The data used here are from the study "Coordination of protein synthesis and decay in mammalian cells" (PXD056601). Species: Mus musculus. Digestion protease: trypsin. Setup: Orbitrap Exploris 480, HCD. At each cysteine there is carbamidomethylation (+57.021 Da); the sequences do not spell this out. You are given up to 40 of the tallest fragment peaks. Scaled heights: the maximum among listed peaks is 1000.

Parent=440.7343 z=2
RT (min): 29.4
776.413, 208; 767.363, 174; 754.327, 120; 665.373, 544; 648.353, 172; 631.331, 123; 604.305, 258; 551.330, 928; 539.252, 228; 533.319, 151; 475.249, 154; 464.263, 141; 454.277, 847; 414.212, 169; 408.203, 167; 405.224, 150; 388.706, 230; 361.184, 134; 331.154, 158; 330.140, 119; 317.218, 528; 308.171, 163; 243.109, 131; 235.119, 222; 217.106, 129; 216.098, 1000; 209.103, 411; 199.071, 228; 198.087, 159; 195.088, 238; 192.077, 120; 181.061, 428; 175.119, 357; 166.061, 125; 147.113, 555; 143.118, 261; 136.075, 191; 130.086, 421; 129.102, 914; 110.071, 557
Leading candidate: SQNPHGLK [99%]
PTMs: none
Formula: C37H61N13O12
Calculated monoisotopic mass: 879.4563 Da
Explained intensity: 64%
Bonds covered: 5 of 7
Protein match: Cullin-1 (Cul1, Q9WTX6)
Position in protein: 6-13
Stretches of unproven order: S1-Q2, G6-L7
Peak annotations: y1 = 147.113, y3 = 317.218, y4 = 454.277, y5 = 551.330, y6 = 665.373, b2 = 216.098, b3 = 330.140, y1-18 = 129.102, y1-17 = 130.086, y7-17^2 = 388.706, b2-18 = 198.087, b2-17 = 199.071, internal HG = 195.088, internal PH = 235.119, internal QN = 243.109, internal HGL = 308.171, internal PHGL = 405.224, imm. H = 110.071